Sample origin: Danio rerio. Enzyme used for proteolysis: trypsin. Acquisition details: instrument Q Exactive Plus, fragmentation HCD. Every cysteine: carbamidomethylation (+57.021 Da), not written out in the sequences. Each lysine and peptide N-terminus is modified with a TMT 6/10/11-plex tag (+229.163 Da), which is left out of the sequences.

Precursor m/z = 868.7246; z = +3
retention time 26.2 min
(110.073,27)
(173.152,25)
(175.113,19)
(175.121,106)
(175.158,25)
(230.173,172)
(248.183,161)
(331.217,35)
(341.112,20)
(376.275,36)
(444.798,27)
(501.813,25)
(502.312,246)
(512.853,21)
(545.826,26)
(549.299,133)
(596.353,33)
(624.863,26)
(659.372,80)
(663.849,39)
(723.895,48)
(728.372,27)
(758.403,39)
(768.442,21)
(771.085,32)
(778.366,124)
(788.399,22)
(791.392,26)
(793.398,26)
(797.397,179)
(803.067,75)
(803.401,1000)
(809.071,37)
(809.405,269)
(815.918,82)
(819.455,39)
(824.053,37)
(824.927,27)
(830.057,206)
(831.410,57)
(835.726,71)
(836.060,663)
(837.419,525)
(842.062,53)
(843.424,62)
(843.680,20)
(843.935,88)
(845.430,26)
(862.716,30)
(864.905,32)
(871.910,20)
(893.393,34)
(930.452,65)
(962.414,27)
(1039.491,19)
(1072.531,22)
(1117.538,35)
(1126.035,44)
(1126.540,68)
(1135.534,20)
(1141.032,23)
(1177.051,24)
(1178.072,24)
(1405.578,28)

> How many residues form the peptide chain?
It contains 20 residues.

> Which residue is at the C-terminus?
Arginine [R].

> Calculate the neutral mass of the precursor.
Neutral mass = 3 × (m/z − 1.00728) = 2603.152 Da.

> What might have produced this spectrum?
TSIKDSTGS(+79.97)ES(+79.97)DGGDSSSLR
Probability correct: 0.98

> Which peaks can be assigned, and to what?
y1 +R 175.121
y5 549.299
y8 +GGD 778.366
y9 +D 893.393
b1 +T 331.217
b4++ +SIK 444.798
b5++ +D 502.312
b6++ +S 545.826
b7++ +T 596.353
b8++ +G 624.863
y10-H3PO4 962.414
b9-H3PO4++ 659.372
b10-H3PO4++ 723.895
b12-H3PO4++ 864.905
p-H3PO4+++ 836.060
p-H2O+++ 862.716

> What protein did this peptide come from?
SH3 domain-containing kinase-binding protein 1 isoform X1 (sh3kbp1, A0AC58IRQ0), residues 185 to 204.

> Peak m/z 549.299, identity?
At m/z 549.299 the ion is y5, which denotes the last 5 residues (SSSLR), charge 1+.